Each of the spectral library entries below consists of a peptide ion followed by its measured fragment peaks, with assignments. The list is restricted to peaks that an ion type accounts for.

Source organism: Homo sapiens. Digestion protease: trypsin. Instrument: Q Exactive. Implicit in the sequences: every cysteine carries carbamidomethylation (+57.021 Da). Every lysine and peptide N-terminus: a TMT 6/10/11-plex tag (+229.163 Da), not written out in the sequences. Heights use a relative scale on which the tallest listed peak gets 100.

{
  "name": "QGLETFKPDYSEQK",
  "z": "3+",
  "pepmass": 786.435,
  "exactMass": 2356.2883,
  "peaks": [[120.081, 2, "immonium F"], [136.076, 3, "immonium Y"], [213.087, 3, "internal-PD"], [230.170, 100, "cleaved tag"], [330.234, 12, "a_1"], [358.229, 13, "b_1"], [376.276, 17, "y_1"], [415.251, 14, "b_2"], [487.306, 2, "y_2-NH3"], [500.341, 8, "a_3"], [504.336, 9, "y_2"], [528.335, 8, "b_3"], [606.381, 2, "internal-TFK"], [615.367, 2, "y_3-H2O"], [629.384, 6, "a_4"], [657.379, 17, "b_4"], [720.412, 7, "y_4"], [730.430, 3, "a_5"], [740.418, 4, "b_5-H2O"], [758.427, 9, "b_5"], [877.506, 6, "a_6"], [883.475, 15, "y_5"], [887.486, 2, "b_6-H2O"], [905.502, 8, "b_6"], [998.500, 3, "y_6"], [1095.558, 23, "y_7"], [1234.760, 7, "a_7"], [1262.754, 7, "b_7"], [1474.836, 10, "b_9"]]
}
Est. probability: 99%

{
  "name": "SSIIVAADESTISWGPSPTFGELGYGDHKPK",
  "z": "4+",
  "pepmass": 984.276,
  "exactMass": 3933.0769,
  "peaks": [[159.092, 26, "immonium W"], [185.091, 5, "internal-PS"], [187.071, 7, "internal-AD"], [199.108, 7, "internal-PT"], [217.082, 5, "internal-ES"], [224.103, 4, "internal-GPS-H2O"], [230.170, 61, "cleaved tag"], [242.114, 4, "internal-GPS"], [245.077, 16, "internal-DE"], [258.108, 12, "internal-AAD"], [316.113, 4, "internal-ADE"], [317.202, 4, "b_1"], [357.177, 5, "internal-VAAD"], [376.276, 15, "y_1"], [404.234, 12, "b_2"], [455.318, 4, "y_2-H2O"], [473.329, 59, "y_2"], [489.323, 12, "a_3"], [495.324, 8, "internal-HK"], [517.319, 43, "b_3"], [532.241, 5, "internal-PTFGE"], [602.410, 7, "a_4"], [630.403, 91, "b_4"], [701.475, 4, "a_5"], [729.471, 100, "b_5"], [800.508, 62, "b_6"], [830.586, 11, "y_3"], [871.545, 25, "b_7"], [967.645, 31, "y_4"], [986.572, 26, "b_8"], [1115.615, 13, "b_9"], [1139.692, 8, "y_6"], [1184.635, 5, "b_10-H2O"], [1202.647, 6, "b_10"], [1285.687, 7, "b_11-H2O"], [1302.755, 5, "y_7"], [1359.782, 12, "y_8"], [1472.863, 8, "y_9"], [1658.929, 8, "y_11"], [1805.998, 4, "y_12"], [2004.097, 13, "y_14"], [2188.182, 5, "y_16"]]
}
Est. probability: 99%